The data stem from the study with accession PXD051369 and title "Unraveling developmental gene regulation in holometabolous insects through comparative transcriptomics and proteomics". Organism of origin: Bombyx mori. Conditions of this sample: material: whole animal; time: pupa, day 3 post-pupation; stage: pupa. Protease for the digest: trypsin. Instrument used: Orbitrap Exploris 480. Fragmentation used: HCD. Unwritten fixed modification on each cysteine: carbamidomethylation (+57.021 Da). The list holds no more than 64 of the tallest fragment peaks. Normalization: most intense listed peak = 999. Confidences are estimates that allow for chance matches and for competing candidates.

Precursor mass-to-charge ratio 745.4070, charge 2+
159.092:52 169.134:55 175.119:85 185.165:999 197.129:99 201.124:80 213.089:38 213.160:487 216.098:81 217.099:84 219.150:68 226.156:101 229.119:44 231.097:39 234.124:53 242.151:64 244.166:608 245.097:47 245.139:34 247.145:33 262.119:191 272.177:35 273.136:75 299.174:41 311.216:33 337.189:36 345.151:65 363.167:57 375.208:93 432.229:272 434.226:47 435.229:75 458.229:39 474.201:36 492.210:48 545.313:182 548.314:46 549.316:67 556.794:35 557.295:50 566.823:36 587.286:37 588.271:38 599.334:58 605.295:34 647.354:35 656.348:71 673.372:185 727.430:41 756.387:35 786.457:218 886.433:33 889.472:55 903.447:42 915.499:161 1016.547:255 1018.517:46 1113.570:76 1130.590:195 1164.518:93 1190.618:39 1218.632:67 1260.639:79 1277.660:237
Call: LVFNTEIQIGMPK
Estimated confidence: secure
Alternatives: none
Precursor mass error: -1.1 ppm; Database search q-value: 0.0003; Neutral mass: 1488.799 Da; Residues the ladder does not order: L1-V2, P12-K13
Labelled peaks:
244.166: y2 +PK
375.208: y3 +M
432.229: y4 +G
545.313: y5 +I
673.372: y6 +Q
337.189: y6(2+)
786.457: y7 +I
915.499: y8 +E
1016.547: y9 +T
1130.590: y10 +N
1277.660: y11 +F
213.160: b2 +LV
226.156: y2-18
656.348: y6-17
1113.570: y10-17
556.794: y10-18(2+)
1260.639: y11-17
185.165: a2
213.089: internal-TE-18
216.098: internal-NT
219.150: internal-VF-28
231.097: internal-TE
234.124: internal-FN-28
242.151: internal-IQ
247.145: internal-VF
262.119: internal-FN
299.174: internal-QIG
363.167: internal-FNT
458.229: internal-NTEI
492.210: internal-FNTE